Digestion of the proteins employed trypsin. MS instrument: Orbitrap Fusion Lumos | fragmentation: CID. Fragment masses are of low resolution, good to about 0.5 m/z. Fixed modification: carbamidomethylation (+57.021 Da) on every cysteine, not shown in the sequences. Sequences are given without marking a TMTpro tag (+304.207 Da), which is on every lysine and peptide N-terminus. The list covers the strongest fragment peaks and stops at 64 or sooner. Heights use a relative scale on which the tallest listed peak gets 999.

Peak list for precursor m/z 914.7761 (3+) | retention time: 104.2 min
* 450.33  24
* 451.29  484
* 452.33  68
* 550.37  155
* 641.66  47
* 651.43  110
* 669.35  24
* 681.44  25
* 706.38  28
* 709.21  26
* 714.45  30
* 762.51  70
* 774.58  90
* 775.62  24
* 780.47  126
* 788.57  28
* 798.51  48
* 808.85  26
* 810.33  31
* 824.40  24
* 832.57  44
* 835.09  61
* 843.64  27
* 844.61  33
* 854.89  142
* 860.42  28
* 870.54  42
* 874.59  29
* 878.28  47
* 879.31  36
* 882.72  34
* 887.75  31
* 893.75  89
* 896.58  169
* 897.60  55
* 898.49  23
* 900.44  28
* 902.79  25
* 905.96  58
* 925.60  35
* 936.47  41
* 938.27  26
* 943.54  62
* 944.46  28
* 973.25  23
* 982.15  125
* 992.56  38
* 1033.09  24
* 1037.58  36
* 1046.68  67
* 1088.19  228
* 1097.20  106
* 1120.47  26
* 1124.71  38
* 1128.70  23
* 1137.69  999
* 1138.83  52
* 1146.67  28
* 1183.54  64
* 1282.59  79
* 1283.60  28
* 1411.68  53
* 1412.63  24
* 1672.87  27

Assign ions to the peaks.
y1 (451.29), y2 (550.37), y3 (651.43), y4 (780.47), y5 (943.54), b4 (681.44), b8 (1183.54), b9 (1282.59), b10 (1411.68), b10^2 (706.38), b13^2 (900.44), b14^2 (982.15), b16^2 (1097.20), b17^2 (1146.67), y4-H2O (762.51), y5-H2O (925.60), y11-H2O (1672.87), b16-H2O^2 (1088.19), b17-H2O^2 (1137.69), y1+i (452.33), y5+i (944.46), b9+i (1283.60), b10+i (1412.63)

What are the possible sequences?
DSSSQENMVEDCLYETVK
P(correct): 0.99